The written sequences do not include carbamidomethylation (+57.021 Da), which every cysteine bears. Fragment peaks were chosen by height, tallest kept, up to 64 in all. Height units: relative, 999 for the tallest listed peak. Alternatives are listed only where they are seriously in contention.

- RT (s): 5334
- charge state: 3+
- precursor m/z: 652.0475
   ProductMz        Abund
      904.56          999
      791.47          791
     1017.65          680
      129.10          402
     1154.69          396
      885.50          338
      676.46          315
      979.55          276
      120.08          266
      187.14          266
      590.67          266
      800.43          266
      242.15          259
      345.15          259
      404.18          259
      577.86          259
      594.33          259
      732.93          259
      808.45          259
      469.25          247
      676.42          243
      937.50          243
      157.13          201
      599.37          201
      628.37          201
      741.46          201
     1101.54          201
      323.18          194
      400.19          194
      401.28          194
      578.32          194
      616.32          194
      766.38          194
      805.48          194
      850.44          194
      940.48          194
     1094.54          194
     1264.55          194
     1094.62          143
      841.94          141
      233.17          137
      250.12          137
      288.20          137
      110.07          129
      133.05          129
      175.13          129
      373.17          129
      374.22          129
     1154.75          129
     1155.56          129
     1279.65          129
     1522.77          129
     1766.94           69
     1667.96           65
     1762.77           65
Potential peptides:
1. AICKDVLHLLDKFLIR | 0.99
Elemental formula: C90H152N24O22S
Error: -1.4 ppm
Cleavages seen: 9 of 15
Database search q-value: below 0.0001
Assigned peaks:
| m/z | ion |
|---|---|
| 120.08 | Imm-F |
| 157.13 | a2+ |
| 288.20 | y2+ |
| 345.15 | b3+ |
| 401.28 | y3+ |
| 469.25 | b8++ |
| 577.86 | y9++ |
| 590.67 | y14+++ |
| 732.93 | y12-NH3++ |
| 741.46 | y12++ |
| 791.47 | y6+ |
| 800.43 | b7+ |
| 805.48 | y13++ |
| 885.50 | y14++ |
| 904.56 | y7+ |
| 937.50 | b8+ |
| 1017.65 | y8+ |
| 1154.69 | y9+ |

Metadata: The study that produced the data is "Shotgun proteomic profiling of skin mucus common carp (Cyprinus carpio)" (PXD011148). The biological material was derived from Cyprinus carpio. The digest was prepared with trypsin. The measurements were made on TripleTOF 5600.